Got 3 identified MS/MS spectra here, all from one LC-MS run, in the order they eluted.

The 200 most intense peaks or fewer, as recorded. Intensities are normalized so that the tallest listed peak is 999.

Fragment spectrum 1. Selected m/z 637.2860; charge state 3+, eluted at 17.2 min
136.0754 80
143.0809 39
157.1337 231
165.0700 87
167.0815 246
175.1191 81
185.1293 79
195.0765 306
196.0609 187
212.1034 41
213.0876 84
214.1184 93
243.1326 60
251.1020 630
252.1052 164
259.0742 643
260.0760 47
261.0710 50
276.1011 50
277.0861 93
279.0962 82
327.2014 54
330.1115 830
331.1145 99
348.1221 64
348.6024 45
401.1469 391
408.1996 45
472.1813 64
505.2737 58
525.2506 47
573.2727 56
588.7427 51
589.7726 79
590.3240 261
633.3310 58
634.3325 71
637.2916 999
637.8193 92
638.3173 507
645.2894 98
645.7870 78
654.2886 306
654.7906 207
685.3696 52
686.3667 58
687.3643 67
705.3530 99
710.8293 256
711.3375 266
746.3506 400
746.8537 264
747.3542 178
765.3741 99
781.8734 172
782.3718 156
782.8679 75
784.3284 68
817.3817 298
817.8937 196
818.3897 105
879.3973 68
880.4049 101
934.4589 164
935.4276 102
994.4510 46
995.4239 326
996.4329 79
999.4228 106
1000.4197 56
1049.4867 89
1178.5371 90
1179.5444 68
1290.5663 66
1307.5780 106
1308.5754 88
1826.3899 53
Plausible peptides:
* EM(+15.99)AAAIEEDTQDGETRK - secure, 99%
Peak identities:
637.2916 → prec 3+
330.1115 → b3-H2O
259.0742 → b2-H2O
746.3506 → y13 2+
401.1469 → b4-H2O
654.2886 → y11 2+
817.3817 → y15 2+
711.3375 → y12 2+ 13C
746.8537 → y13 2+ 13C
590.3240 → y5
710.8293 → y12 2+
157.1337 → internal AI-CO
654.7906 → y11 2+ 13C
747.3542 → y13 2+ 13C2
781.8734 → y14 2+
934.4589 → y8
782.3718 → y14 2+ 13C
1307.5780 → y11
331.1145 → b3-H2O 13C
705.3530 → y6
645.2894 → y11-H2O 2+
214.1184 → internal AAA
277.0861 → b2
1178.5371 → y10
1049.4867 → y9
1308.5754 → y11 13C
213.0876 → b2-CH4SO
185.1293 → internal AI
589.7726 → y10 2+
645.7870 → y11-H2O 2+ 13C
782.8679 → y14 2+ 13C2
1179.5444 → y10 13C
1290.5663 → y11-NH3
472.1813 → b5-H2O
348.1221 → b3
243.1326 → internal IE
327.2014 → internal AAAI
525.2506 → y9 2+
260.0760 → b2-H2O 13C
408.1996 → y7-H2O 2+
143.0809 → internal AA

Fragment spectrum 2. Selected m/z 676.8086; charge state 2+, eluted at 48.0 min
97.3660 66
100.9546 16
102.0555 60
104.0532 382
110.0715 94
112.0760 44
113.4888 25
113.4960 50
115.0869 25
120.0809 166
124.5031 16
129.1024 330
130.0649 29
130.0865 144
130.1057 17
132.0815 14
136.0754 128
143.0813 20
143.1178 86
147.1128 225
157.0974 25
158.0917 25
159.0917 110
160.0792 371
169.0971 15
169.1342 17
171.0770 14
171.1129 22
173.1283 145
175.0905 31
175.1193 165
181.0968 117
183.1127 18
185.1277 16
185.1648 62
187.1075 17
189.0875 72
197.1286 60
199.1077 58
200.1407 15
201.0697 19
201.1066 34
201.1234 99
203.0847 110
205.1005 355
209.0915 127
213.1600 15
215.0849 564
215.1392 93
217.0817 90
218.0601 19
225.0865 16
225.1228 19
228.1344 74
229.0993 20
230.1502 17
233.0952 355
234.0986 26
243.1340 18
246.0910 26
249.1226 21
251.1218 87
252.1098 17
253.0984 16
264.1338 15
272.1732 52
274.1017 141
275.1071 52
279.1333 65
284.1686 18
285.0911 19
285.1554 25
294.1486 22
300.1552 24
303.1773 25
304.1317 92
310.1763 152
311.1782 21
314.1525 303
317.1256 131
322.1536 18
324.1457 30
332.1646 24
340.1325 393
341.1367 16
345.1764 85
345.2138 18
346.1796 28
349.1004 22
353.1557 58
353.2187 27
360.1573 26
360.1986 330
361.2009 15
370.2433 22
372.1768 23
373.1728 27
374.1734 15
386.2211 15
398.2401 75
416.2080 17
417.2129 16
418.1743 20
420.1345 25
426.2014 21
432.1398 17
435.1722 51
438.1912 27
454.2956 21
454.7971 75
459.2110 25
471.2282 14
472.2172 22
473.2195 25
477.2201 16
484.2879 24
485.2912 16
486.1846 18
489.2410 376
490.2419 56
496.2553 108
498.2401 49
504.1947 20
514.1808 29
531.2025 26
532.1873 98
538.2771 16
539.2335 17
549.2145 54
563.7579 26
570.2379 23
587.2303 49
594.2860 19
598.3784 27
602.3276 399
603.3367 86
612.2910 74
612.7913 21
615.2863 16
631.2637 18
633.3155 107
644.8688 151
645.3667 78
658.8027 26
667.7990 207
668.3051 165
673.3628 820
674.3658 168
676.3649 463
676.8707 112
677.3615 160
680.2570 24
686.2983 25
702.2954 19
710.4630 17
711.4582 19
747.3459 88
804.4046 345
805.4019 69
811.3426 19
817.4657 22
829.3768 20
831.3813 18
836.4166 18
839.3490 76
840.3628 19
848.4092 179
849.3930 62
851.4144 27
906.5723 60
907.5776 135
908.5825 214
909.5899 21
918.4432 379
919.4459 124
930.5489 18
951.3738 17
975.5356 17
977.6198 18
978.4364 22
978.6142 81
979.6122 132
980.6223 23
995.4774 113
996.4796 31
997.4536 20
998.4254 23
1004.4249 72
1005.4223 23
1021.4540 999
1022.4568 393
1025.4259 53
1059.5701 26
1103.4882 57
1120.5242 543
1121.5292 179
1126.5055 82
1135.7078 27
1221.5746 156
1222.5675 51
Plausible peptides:
* MTVCNMAIEGGAR - probable, 90%
Peak identities:
1021.4540 → y10
673.3628 → y7
215.0849 → b2-H2O
1120.5242 → y11
602.3276 → y6
1022.4568 → y10 13C
104.0532 → immonium M
918.4432 → y9
489.2410 → y5
233.0952 → b2
205.1005 → a2
804.4046 → y8
360.1986 → y4
314.1525 → b3-H2O
667.7990 → prec-H2O 2+
1121.5292 → y11 13C
674.3658 → y7 13C
668.3051 → prec-H2O 2+ 13C
175.1193 → y1
1221.5746 → y12
173.1283 → internal TV-CO
317.1256 → internal VCN
919.4459 → y9 13C
203.0847 → internal VC
201.1234 → internal TV
532.1873 → b5-NH3
215.1392 → internal IE-CO
304.1317 → internal TVC
603.3367 → y6 13C
1004.4249 → y10-NH3
805.4019 → y8 13C
102.0555 → immonium E
1103.4882 → y11-NH3
490.2419 → y5 13C
549.2145 → b5
435.1722 → b4
1222.5675 → y12 13C
175.0905 → internal VC-CO
531.2025 → b5-H2O
234.0986 → b2 13C
246.0910 → internal NM
420.1345 → internal CNMA
303.1773 → y3
158.0917 → y1-NH3
300.1552 → internal IEG
680.2570 → b6
332.1646 → b3
1005.4223 → y10-NH3 13C
472.2172 → y5-NH3
349.1004 → internal CNM
418.1743 → internal TVCN
218.0601 → internal CN
225.1228 → internal IE-H2O
243.1340 → internal IE
183.1127 → internal TV-H2O
185.1277 → internal AI
361.2009 → y4 13C
471.2282 → y5-H2O
Probable second peptide in the scan: SEGVAPVLIVTHK, charge 2, m/z 675.39; its peaks: y1 147.1128, b2 217.0817, b3 274.1017, b4 373.1728, y4 484.2879, y8 906.5723, y9 977.6198

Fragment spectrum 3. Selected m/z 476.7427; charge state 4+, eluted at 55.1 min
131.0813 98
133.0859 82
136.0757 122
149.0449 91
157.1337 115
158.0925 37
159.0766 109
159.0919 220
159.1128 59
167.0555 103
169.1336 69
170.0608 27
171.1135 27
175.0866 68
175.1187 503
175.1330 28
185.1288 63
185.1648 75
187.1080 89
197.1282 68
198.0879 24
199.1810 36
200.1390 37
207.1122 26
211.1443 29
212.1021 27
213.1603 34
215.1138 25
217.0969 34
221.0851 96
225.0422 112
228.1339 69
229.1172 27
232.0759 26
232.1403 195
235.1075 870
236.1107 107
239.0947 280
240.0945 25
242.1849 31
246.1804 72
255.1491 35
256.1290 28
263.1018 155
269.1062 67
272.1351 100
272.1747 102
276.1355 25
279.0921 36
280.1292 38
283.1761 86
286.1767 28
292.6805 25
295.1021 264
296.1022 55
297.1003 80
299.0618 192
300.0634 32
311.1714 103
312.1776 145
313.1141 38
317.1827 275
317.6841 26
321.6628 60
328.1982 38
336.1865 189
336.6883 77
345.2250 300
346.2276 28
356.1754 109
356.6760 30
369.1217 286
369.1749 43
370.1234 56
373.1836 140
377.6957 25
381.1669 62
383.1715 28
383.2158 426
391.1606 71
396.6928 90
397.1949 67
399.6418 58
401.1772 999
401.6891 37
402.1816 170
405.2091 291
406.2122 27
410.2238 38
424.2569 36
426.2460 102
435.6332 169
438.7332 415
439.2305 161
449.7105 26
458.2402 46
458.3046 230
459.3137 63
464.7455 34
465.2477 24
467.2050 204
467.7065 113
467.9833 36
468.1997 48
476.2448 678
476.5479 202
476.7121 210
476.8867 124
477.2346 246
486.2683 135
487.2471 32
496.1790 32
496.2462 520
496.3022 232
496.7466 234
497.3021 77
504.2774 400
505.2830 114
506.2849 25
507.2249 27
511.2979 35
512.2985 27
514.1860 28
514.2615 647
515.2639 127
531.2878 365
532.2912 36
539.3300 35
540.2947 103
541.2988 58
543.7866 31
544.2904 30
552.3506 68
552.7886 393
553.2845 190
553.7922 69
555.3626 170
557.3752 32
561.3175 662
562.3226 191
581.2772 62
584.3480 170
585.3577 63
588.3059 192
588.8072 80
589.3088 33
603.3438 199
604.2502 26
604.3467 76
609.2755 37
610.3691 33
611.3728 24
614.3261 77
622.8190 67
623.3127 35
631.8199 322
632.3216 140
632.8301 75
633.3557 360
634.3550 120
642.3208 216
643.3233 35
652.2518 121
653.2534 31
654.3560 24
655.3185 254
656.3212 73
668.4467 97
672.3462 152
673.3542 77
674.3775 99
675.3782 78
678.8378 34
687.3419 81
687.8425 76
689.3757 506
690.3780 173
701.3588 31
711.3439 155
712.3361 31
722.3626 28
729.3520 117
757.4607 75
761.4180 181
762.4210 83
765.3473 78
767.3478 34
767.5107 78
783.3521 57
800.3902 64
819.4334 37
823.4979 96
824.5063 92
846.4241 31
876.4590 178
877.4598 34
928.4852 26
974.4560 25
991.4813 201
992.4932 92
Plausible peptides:
* RDELQSAIDGWHIAHR - secure, 99%
Peak identities:
401.1772 → b3
514.2615 → b4
496.2462 → y8 2+
175.1187 → y1
383.2158 → y3
438.7332 → y7 2+
552.7886 → y9 2+
633.3557 → y5
631.8199 → y11 2+
317.1827 → y5 2+
496.7466 → y8 2+ 13C
496.3022 → y4
159.0919 → immonium W
642.3208 → b5
991.4813 → y8
588.3059 → y10 2+
876.4590 → y7
402.1816 → b3 13C
439.2305 → y7 2+ 13C
711.3439 → b6-H2O
312.1776 → y2
373.1836 → a3
632.3216 → y11 2+ 13C
486.2683 → a4
515.2639 → b4 13C
634.3550 → y5 13C
729.3520 → b6
157.1337 → internal AI-CO
356.1754 → b6-H2O 2+
159.0766 → internal SA
272.1351 → b2
131.0813 → internal SA-CO
992.4932 → y8 13C
687.3419 → y12-NH3 2+
588.8072 → y10 2+ 13C
614.3261 → a5
497.3021 → y4 13C
687.8425 → y12-NH3 2+ 13C
622.8190 → y11-H2O 2+
800.3902 → b7
185.1288 → internal AI
381.1669 → internal GWH
321.6628 → b5 2+
410.2238 → y6 2+
158.0925 → y1-NH3
819.4334 → y6
643.3233 → b5 13C
623.3127 → y11-NH3 2+
877.4598 → y7 13C
589.3088 → y10 2+ 13C2
543.7866 → y9-H2O 2+
701.3588 → a6
356.6760 → b6-H2O 2+ 13C
544.2904 → y9-H2O 2+ 13C
383.1715 → b3-H2O
229.1172 → internal ID
317.6841 → y5 2+ 13C
974.4560 → y8-NH3
Probable second peptide in the scan: SVVIVIPAR, charge 2, m/z 477.31; its peaks: b2 187.1080, b3 286.1767, y5 555.3626, y6 668.4467, y7 767.5107

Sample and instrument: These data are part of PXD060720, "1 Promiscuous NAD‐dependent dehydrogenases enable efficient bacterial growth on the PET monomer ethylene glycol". The sample under study is from Paracoccus denitrificans SD1. Sample details: material: cells. Peptides were produced with trypsin as the protease. The instrument in this experiment was Orbitrap Exploris 480; ions were fragmented by HCD.